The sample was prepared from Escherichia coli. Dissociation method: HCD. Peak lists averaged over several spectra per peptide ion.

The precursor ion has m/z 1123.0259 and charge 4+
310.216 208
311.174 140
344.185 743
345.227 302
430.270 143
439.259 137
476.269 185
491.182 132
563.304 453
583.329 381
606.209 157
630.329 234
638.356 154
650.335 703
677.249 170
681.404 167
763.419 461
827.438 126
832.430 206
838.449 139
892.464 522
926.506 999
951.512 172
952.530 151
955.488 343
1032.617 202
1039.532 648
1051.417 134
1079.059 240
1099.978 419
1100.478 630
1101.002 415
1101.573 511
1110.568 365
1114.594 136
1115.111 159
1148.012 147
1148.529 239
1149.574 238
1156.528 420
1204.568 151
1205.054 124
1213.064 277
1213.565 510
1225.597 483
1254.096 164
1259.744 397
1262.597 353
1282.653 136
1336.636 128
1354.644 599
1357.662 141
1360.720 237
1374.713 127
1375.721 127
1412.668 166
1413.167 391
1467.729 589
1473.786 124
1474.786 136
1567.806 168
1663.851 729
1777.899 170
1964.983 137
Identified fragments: 310.216 (int PVL) | 345.227 (y3) | 439.259 (int PVLE) | 476.269 (y4) | 491.182 (int PDYD) | 563.304 (y5) | 606.209 (int PDYDD) | 650.335 (y6) | 677.249 (b6) | 763.419 (y7) | 832.430 (y15++) | 892.464 (y8) | 1039.532 (y9) | 1051.417 (b9) | 1100.478 (b21++) | 1110.568 (y10) | 1148.012 (b22-H2O++) | 1148.529 (b22-H2O++ 13C) | 1205.054 (b23-NH3++) | 1213.565 (b23++) | 1225.597 (y11) | 1254.096 (b24-H2O++) | 1336.636 (y12-H2O) | 1354.644 (y12) | 1467.729 (y13) | 1663.851 (y15) | 1964.983 (y17)
Proposed sequence: APDYDDWSTPSELGHAGLN[+0.9840]GDILVWN[+0.9840]PVLEDAFELSSMGIR
P(correct): 0.90
Alternatives: none in contention
Modifications: deamidation on N19 and deamidation on N26
Chemical formula: C200H294N48O68S
Monoisotopic mass: 4488.0744 Da
Explained intensity: 49%
Bond coverage: 17 of 40